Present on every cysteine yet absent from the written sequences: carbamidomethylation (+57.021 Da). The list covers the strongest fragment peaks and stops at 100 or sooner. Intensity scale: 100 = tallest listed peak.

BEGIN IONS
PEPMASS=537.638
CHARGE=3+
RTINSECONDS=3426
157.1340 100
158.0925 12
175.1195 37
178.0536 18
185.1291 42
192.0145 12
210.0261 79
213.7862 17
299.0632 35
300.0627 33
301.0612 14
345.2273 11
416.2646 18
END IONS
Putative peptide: ALVNVREEGGAVALGR, strong, 90%
Chemical formula: C68H119N23O22
Theoretical neutral mass: 1609.8900 Da
Intensity explained: 51%
Backbone bonds with an ion: 4 of 15
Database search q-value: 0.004
Precursor neutral mass: 1609.892 Da
Order not shown by the fragments: A1-L2, V3-V12, L14-G15
Peak annotations:
mz,ion
157.1340,a2
185.1291,b2
175.1195,y1
416.2646,y4
158.0925,y1-NH3
345.2273,y3

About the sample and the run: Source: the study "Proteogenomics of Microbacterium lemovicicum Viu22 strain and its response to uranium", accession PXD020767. Sampled organism(s): Microbacterium sp. LEw-1055. Sample conditions: strain: Viu22. Protease used: trypsin. The instrument was Q Exactive HF.